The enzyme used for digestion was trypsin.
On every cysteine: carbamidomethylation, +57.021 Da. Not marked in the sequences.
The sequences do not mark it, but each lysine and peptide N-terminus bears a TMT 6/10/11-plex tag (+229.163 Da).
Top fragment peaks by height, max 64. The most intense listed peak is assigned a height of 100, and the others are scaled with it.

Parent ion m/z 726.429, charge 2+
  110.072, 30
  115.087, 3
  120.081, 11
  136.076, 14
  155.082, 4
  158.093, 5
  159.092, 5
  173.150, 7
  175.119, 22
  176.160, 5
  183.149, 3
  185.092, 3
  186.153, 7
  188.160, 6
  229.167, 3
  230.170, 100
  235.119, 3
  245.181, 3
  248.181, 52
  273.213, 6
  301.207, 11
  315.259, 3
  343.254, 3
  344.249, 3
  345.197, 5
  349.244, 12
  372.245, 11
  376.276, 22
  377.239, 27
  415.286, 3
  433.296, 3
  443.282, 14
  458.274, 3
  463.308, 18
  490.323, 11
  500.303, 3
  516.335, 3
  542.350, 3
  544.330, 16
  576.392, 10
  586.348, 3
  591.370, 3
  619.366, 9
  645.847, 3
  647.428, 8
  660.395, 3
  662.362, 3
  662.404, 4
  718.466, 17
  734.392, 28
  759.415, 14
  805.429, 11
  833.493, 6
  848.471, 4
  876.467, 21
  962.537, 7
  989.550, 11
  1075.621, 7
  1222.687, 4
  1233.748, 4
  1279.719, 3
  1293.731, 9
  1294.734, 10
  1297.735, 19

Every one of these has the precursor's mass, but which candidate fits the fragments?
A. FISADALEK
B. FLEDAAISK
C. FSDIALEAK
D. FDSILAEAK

B: FLEDAAISK. Looking at matched b and y ions, we get 5 for A, 15 for B, 3 for C and 3 for D.

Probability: 0.99
Fragment assignments: F immonium (120.081); intact tag (230.170); a1 (349.244); y1 (376.276); b1 (377.239); y2 (463.308); b2 (490.323); y3 (576.392); a3 (591.370); b3 (619.366); y4 (647.428); y5 (718.466); b4 (734.392); b5 (805.429); y6 (833.493); a6 (848.471); b6 (876.467); y7 (962.537); b7 (989.550); y8 (1075.621)